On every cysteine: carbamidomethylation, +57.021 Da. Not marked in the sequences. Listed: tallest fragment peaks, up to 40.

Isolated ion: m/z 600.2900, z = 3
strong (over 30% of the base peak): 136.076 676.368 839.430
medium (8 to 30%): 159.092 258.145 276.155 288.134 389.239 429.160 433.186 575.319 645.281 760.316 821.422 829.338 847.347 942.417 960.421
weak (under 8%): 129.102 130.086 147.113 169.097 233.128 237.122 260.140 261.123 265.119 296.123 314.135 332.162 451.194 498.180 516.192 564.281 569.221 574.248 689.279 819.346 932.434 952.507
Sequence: APYPSEDSIYTWLEK (0.99)
Modifications: none
Error: +1.1 ppm
Bonds covered: 11 of 14
Precursor neutral mass: 1797.848 Da
Order not fixed by the main ion series: A1-P2, P4-E6
Fragment matches: 147.113 = y1, 276.155 = y2, 389.239 = y3, 575.319 = y4, 676.368 = y5, 839.430 = y6, 952.507 = y7, 169.097 = b2, 332.162 = b3, 645.281 = b6, 760.316 = b7, 847.347 = b8, 960.421 = b9, 129.102 = y1-H2O, 130.086 = y1-NH3, 258.145 = y2-H2O, 821.422 = y6-H2O, 829.338 = b8-H2O, 942.417 = b9-H2O, 932.434 = a9, 233.128 = int PY-CO, 237.122 = int YT-CO, 260.140 = int TW-CO, 261.123 = int PY, 265.119 = int YT, 288.134 = int TW, 296.123 = int PSE-H2O, 314.135 = int PSE, 429.160 = int PSED, 433.186 = int YTW-H2O, 451.194 = int YTW, 516.192 = int PSEDS, 564.281 = int IYTW, 574.248 = int PYPSE, 689.279 = int PYPSED, 136.076 = imm(Y), 159.092 = imm(W)

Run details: Source species: Sordaria macrospora. Sample conditions: strain: R19027 (wild type); genotype: wild type; genome: PRJNA391581; material: mycelium; time: 7 days; medium: BMM liquid medium; method: trypsin digestion, pH 8. Proteolysis: trypsin.